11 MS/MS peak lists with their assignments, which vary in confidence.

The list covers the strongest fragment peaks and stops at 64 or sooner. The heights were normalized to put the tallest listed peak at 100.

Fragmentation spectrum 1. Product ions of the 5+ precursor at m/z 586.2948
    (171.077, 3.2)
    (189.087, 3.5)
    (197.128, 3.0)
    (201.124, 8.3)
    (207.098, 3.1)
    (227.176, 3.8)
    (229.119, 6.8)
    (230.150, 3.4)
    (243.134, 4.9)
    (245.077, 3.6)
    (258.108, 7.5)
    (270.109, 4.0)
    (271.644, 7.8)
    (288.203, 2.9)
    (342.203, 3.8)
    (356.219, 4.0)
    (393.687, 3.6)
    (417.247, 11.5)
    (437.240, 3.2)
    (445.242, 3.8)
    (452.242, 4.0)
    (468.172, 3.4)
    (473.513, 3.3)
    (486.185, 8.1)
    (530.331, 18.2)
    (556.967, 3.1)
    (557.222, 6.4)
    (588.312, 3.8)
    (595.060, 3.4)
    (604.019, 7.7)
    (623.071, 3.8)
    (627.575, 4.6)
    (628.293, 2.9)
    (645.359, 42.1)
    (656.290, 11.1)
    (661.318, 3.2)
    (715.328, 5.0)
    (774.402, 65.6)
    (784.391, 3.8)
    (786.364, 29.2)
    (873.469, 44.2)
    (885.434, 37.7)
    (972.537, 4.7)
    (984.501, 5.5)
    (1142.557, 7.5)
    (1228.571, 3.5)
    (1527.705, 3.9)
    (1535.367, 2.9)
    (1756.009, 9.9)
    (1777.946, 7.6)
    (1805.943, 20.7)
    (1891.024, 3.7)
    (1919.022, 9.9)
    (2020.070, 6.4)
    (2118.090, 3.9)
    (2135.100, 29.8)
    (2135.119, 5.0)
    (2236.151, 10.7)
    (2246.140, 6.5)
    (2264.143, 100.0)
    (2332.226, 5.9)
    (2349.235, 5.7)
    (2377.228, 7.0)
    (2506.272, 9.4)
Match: RGRGDQTEIEKRIEHITDEIEQSTS
Match probability: 0.90
Mods: none | Precursor mass error: -0.1 ppm | Backbone bonds with an ion: 11 of 24
Peaks accounted for: y2 at 207.10 | b5^2 at 271.64 | b10 at 1142.56 | b14^3 at 556.97 | b15 at 1805.94 | b16 at 1919.02 | b17 at 2020.07 | b18 at 2135.10 | b19 at 2264.14 | b20 at 2377.23 | b21 at 2506.27 | y2-H2O at 189.09 | b18-NH3 at 2118.09 | b19-H2O at 2246.14 | a15 at 1777.95 | a16 at 1891.02 | a19 at 2236.15 | a20 at 2349.24

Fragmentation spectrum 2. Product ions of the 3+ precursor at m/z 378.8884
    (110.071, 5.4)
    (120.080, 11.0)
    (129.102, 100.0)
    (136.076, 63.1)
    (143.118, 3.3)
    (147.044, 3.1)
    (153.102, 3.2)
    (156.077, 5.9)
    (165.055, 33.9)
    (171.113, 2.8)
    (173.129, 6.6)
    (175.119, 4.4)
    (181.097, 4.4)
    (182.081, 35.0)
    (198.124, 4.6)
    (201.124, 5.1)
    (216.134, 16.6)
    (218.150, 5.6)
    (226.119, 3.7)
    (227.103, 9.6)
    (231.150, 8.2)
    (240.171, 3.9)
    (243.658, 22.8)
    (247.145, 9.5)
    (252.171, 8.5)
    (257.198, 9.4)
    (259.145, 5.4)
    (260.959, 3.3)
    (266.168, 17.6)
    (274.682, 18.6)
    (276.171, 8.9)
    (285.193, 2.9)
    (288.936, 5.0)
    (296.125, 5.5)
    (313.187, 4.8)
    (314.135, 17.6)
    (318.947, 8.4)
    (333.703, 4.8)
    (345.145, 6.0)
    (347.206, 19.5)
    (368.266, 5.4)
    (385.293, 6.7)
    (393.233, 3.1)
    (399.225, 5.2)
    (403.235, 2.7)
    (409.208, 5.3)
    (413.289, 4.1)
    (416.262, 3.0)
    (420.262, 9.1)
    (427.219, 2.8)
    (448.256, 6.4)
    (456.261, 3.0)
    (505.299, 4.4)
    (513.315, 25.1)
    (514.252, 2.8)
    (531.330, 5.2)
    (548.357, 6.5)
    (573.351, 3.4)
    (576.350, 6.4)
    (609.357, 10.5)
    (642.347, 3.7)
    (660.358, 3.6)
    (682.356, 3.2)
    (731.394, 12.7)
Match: KFKPESISKA
Match probability: 0.85
Alternative assignments: none of these (0.15)
Mods: none | Precursor mass error: -1.0 ppm | Backbone bonds with an ion: 4 of 9 | Taxon: Caenorhabditis elegans
Peaks accounted for: y2 at 218.15 | y5 at 505.30 | y7 at 731.39 | b2 at 276.17 | y2-NH3 at 201.12 | b2-NH3 at 259.15 | imm(F) at 120.08

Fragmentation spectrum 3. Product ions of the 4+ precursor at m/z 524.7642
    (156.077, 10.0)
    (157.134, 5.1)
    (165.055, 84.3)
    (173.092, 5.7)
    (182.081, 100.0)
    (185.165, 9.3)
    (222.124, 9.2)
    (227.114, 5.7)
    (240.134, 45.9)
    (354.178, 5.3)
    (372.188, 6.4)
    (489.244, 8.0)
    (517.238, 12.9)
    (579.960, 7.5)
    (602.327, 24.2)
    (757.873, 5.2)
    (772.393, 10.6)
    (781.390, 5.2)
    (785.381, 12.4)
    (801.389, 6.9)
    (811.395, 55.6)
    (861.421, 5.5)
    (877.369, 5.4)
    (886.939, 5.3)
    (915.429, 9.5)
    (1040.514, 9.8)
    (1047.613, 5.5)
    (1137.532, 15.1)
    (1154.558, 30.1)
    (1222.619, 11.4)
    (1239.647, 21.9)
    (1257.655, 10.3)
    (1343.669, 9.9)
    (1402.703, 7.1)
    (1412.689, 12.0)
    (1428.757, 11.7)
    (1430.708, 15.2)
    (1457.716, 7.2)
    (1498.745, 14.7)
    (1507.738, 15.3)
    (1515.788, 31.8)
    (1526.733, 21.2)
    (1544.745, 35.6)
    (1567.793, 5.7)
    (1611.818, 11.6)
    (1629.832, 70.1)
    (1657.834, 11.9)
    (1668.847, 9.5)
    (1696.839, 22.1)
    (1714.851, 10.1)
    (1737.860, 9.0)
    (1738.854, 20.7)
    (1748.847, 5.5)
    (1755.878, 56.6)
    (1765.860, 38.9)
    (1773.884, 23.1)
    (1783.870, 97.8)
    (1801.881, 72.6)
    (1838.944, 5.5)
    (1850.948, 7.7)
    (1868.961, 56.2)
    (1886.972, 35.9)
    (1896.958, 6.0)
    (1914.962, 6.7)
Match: EKNSGKREENIGSRESIY
Match probability: 0.90
Mods: none | Precursor mass error: -0.8 ppm | Backbone bonds with an ion: 5 of 17 | Taxon: Caenorhabditis elegans
Peaks accounted for: y1 at 182.08 | y7 at 811.40 | b3 at 372.19 | b15 at 1714.85 | b16 at 1801.88 | b17 at 1914.96 | b2-H2O at 240.13 | b3-H2O at 354.18 | b9-H2O at 1040.51 | b10-H2O at 1154.56 | b13-NH3 at 1412.69 | b14-H2O at 1567.79 | b15-H2O at 1696.84 | b16-H2O at 1783.87 | b17-H2O at 1896.96 | a16 at 1773.88 | a17 at 1886.97

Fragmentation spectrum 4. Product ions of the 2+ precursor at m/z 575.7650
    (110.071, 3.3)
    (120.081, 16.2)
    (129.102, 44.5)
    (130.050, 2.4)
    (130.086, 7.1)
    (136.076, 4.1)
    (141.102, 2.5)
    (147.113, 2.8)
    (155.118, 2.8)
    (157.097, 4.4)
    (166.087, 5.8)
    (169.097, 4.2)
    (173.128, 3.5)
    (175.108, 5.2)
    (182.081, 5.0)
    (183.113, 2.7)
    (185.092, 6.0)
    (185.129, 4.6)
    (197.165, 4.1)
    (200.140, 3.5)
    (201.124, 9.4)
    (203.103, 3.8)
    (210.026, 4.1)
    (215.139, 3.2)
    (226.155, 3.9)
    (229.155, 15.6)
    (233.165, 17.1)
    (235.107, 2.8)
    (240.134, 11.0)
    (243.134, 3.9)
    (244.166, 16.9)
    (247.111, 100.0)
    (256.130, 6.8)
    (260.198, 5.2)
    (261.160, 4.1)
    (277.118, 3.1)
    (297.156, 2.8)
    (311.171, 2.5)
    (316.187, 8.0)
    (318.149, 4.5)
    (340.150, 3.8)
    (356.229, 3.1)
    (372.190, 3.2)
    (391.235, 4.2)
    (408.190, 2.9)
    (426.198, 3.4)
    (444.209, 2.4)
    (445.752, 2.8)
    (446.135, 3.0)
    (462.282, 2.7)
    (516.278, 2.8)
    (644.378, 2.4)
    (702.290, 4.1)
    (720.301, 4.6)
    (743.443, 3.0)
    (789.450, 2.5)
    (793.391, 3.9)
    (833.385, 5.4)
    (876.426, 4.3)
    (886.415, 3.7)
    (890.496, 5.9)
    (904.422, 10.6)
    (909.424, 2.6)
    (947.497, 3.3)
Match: KQDC[Carbamidomethyl]TSLAPM
Match probability: 0.85
Alternative assignments: none of these (0.15)
Mods: carbamidomethylation on C4 | Precursor mass error: -0.3 ppm | Backbone bonds with an ion: 4 of 9
Peaks accounted for: y2 at 247.11 | y3 at 318.15 | b3 at 372.19 | b6 at 720.30 | b7 at 833.39 | b8 at 904.42 | b2-NH3 at 240.13 | b6-H2O at 702.29 | b7-H2O^2 at 408.19 | b8-H2O at 886.42 | a8 at 876.43

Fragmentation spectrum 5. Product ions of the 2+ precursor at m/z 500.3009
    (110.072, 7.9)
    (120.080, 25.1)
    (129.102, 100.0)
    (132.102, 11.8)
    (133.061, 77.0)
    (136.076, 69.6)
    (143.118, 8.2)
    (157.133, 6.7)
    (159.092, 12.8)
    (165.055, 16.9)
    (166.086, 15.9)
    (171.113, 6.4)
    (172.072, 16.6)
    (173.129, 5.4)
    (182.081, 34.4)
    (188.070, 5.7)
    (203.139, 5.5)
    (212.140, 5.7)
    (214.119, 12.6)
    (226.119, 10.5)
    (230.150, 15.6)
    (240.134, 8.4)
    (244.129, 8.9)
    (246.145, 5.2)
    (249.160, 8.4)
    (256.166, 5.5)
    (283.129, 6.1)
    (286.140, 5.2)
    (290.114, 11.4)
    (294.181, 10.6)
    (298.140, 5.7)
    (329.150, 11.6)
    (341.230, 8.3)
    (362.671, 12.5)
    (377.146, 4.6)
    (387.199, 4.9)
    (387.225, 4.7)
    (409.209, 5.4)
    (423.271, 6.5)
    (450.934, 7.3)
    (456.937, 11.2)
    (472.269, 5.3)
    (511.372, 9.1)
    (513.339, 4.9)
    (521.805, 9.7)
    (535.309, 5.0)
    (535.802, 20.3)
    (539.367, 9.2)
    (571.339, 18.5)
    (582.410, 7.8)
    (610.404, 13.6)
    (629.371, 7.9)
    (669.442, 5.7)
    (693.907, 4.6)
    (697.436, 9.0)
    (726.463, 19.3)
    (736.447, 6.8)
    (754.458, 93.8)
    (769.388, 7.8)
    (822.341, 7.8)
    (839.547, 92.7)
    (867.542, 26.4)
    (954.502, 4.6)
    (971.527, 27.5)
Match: AIRVVASGLN
Match probability: 0.99
Mods: none | Precursor mass error: -0.0 ppm | Backbone bonds with an ion: 6 of 9 | Taxon: Caenorhabditis elegans
Peaks accounted for: y1 at 133.06 | y2 at 246.15 | b3 at 341.23 | b5 at 539.37 | b6 at 610.40 | b7 at 697.44 | b8 at 754.46 | b9 at 867.54 | y3-NH3 at 286.14 | b4-NH3 at 423.27 | b8-H2O at 736.45 | a2 at 157.13 | a5 at 511.37 | a6 at 582.41 | a7 at 669.44 | a8 at 726.46 | a9 at 839.55

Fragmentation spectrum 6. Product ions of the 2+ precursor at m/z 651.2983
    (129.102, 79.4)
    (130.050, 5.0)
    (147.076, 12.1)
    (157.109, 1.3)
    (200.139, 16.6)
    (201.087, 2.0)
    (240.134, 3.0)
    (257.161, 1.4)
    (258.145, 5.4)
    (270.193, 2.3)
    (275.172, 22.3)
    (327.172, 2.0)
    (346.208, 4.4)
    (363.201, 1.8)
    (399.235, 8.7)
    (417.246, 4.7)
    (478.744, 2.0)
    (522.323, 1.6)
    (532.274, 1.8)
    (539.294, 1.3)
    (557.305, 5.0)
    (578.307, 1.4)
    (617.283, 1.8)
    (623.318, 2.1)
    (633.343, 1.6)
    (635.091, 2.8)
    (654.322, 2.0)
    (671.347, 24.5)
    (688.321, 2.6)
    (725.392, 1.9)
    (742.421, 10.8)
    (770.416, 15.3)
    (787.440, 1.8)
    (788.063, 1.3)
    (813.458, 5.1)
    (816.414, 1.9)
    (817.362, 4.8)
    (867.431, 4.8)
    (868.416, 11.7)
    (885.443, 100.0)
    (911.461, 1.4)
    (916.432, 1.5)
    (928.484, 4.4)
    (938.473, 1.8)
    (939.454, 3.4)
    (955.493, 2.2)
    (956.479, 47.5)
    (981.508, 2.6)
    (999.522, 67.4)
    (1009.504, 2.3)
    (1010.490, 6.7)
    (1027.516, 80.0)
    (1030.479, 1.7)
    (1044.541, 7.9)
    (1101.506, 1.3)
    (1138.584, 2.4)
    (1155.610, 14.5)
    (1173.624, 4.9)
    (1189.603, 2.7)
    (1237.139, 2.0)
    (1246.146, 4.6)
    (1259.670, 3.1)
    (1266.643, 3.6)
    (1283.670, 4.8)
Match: AEANVEAGQC[Carbamidomethyl]PR
Match probability: 0.65
Alternative assignments: none of these (0.35)
Peaks accounted for: y5 at 617.28 | y6 at 688.32 | y7 at 817.36 | y8 at 916.43 | y9 at 1030.48 | y10 at 1101.51 | b2 at 201.09 | y1-H2O at 157.11

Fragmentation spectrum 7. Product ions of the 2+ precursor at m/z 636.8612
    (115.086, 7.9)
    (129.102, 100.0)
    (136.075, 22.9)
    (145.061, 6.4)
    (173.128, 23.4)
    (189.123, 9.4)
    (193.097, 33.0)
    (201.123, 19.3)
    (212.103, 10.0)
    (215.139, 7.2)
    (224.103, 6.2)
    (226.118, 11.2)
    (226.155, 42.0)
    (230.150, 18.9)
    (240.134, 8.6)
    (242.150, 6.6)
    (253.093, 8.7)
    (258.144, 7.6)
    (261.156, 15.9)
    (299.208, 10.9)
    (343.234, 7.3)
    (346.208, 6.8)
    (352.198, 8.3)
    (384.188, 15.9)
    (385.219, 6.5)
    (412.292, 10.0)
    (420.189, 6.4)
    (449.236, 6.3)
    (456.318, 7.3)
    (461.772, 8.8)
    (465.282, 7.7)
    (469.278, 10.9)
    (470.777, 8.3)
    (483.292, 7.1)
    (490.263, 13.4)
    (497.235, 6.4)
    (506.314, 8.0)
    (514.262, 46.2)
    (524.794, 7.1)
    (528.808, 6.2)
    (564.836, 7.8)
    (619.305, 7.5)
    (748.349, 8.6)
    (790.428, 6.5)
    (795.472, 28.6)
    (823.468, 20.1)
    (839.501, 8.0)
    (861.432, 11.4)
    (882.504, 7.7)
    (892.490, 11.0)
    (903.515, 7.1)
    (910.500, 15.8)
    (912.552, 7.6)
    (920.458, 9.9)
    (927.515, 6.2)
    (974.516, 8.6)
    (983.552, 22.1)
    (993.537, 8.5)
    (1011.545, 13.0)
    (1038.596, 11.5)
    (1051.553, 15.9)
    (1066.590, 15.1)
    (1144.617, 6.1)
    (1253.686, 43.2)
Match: KGILLEGTDAQK
Match probability: 0.90
Mods: none | Precursor mass error: -0.5 ppm | Backbone bonds with an ion: 6 of 11 | Taxon: Caenorhabditis elegans
Peaks accounted for: y3 at 346.21 | y6 at 619.31 | y7 at 748.35 | y8 at 861.43 | y9 at 974.52 | y11 at 1144.62 | b3 at 299.21 | b4 at 412.29 | b9 at 927.52 | y1-H2O at 129.10 | y2-NH3 at 258.14

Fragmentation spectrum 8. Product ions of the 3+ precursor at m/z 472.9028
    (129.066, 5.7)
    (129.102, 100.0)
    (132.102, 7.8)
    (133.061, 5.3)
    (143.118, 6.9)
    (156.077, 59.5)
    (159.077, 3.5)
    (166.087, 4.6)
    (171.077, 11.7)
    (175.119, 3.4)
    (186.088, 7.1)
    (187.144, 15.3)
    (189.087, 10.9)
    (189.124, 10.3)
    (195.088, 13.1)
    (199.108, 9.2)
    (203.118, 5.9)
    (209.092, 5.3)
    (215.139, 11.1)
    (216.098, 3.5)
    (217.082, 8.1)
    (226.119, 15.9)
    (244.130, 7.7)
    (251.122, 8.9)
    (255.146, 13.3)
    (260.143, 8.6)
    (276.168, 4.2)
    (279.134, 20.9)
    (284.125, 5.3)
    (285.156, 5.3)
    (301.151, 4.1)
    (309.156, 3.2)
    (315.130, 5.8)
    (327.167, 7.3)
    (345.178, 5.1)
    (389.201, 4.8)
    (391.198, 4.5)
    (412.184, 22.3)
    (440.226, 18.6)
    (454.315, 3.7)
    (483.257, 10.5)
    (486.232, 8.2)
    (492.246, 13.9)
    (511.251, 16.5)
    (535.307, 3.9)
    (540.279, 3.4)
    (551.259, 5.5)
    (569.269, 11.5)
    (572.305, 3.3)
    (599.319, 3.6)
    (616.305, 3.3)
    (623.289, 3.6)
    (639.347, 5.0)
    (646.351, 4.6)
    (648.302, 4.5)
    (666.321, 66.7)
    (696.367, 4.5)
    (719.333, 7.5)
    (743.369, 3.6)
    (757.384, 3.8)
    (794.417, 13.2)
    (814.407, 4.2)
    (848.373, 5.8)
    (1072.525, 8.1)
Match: TDKFMKPEGQVH
Match probability: 0.99
Mods: none | Precursor mass error: -0.1 ppm | Backbone bonds with an ion: 9 of 11 | Taxon: Caenorhabditis elegans
Peaks accounted for: y1 at 156.08 | y2 at 255.15 | y4 at 440.23 | y5 at 569.27 | y6 at 666.32 | y7 at 794.42 | y9 at 1072.53 | b2 at 217.08 | b3 at 345.18 | b4 at 492.25 | b5 at 623.29 | y5-H2O at 551.26 | y7-NH3^2 at 389.20 | b3-H2O at 327.17 | a2 at 189.09 | PEG internal at 284.13 | GQV internal at 285.16 | EGQ internal at 315.13 | DKF internal at 391.20 | PEGQ internal at 412.18 | PEGQV internal at 511.25 | KFMK internal at 535.31

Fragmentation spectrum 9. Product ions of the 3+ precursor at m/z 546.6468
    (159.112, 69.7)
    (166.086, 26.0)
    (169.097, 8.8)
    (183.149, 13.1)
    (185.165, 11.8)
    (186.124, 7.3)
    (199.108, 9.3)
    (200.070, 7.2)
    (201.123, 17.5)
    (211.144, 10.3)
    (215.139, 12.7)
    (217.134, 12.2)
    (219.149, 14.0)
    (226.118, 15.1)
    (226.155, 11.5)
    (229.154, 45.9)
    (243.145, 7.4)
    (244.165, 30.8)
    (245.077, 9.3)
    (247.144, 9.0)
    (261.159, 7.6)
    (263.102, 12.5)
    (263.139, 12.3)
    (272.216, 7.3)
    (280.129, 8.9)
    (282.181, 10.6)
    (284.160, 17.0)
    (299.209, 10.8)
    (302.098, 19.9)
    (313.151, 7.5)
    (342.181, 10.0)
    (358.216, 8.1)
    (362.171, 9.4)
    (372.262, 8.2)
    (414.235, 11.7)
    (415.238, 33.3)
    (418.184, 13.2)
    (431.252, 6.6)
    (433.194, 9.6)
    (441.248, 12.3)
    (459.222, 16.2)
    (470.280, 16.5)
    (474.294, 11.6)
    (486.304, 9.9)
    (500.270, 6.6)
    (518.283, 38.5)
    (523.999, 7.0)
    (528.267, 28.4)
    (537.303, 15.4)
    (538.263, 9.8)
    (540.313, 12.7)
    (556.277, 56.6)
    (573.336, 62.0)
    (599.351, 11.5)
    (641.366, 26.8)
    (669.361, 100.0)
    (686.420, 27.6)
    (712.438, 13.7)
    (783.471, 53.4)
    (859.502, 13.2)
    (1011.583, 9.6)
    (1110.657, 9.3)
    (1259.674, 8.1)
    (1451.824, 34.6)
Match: SVPPFVDLPISNKPK
Match probability: 0.99
Mods: none | Precursor mass error: -0.2 ppm | Backbone bonds with an ion: 10 of 14 | Taxon: Caenorhabditis elegans
Peaks accounted for: y2 at 244.17 | y3 at 372.26 | y4 at 486.30 | y5 at 573.34 | y6 at 686.42 | y7 at 783.47 | y9 at 1011.58 | y10 at 1110.66 | y13 at 1451.82 | b3 at 284.16 | y2-H2O at 226.16 | b2-H2O at 169.10 | a2 at 159.11 | PPF internal at 342.18 | FVD internal at 362.17 | VPPF internal at 441.25 | PFVD internal at 459.22 | PISNK internal at 540.31 | PPFVD internal at 556.28 | PPFVDL internal at 669.36

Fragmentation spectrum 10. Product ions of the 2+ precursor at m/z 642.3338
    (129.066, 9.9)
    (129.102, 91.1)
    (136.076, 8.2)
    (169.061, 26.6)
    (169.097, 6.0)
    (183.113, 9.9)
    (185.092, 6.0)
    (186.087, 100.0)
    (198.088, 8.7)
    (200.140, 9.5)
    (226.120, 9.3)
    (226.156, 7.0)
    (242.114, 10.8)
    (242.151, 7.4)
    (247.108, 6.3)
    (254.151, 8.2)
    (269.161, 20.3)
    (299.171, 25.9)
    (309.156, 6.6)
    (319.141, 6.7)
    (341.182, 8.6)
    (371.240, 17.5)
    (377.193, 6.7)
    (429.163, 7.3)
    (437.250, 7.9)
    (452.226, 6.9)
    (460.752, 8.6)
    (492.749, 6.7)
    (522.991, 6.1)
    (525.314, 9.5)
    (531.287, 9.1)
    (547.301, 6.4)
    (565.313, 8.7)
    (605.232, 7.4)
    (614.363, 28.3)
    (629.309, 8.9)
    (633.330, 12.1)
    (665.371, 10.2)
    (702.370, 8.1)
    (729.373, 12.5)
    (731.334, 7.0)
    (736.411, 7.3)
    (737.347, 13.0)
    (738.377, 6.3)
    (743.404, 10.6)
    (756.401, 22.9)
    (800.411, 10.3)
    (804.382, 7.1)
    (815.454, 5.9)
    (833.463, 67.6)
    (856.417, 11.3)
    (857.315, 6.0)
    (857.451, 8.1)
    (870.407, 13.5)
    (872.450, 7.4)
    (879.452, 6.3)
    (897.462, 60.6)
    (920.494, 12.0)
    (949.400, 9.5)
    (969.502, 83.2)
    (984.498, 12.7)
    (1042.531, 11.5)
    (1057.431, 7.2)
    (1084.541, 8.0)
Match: GQLSPAGM[Oxidation]KQHL as its M+1 isotope
Match probability: 0.99
Mods: oxidation on M8 | Backbone bonds with an ion: 7 of 11 | Taxon: Caenorhabditis elegans
Peaks accounted for: y2 at 269.16 | y4 at 525.31 | y6 at 729.37 | y7 at 800.41 | y8 at 897.46 | y9 at 984.50 | y9^2 at 492.75 | b2 at 186.09 | b3 at 299.17 | y6-CH4SO at 665.37 | y7-CH4SO at 736.41 | y8-CH4SO at 833.46 | y9-CH4SO at 920.49 | y9-CH4SO^2 at 460.75 | b2-NH3 at 169.06 | PAG internal at 226.12 | PAGM[Oxidation]KQ internal at 629.31

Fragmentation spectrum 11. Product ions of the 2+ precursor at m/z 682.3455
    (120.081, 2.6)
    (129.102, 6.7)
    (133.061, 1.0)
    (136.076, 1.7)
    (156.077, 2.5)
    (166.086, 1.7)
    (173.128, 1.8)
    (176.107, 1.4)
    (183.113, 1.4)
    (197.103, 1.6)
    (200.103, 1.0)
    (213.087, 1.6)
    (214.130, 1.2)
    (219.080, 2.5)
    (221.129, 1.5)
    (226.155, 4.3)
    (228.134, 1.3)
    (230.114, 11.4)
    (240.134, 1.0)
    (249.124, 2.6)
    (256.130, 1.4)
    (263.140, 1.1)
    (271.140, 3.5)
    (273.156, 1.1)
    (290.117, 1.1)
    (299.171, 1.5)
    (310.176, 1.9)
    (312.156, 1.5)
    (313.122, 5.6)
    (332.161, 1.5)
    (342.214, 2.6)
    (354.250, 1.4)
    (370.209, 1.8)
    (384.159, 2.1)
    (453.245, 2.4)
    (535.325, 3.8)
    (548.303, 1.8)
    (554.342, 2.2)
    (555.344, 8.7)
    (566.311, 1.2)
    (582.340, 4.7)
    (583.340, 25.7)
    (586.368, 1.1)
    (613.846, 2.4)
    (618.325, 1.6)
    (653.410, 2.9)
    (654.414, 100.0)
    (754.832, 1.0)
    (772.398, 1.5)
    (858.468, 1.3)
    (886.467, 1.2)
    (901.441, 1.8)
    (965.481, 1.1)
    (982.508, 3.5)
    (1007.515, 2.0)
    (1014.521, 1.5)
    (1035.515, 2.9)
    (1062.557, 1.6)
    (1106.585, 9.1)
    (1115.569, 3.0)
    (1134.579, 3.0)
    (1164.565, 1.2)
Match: FTTIEERGTVPN
Match probability: 0.90
Mods: none | Precursor mass error: -1.1 ppm | Backbone bonds with an ion: 7 of 11 | Taxon: Caenorhabditis elegans
Peaks accounted for: y1 at 133.06 | y2 at 230.11 | y7 at 772.40 | y8 at 901.44 | y9 at 1014.52 | y10 at 1115.57 | b2 at 249.12 | b9 at 1035.52 | b10 at 1134.58 | y2-NH3 at 213.09 | y3-NH3 at 312.16 | b3-H2O at 332.16 | a2 at 221.13 | a9 at 1007.52 | a10 at 1106.59 | imm(F) at 120.08

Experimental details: Sample organism: Caenorhabditis elegans. Proteolysis: chymotrypsin.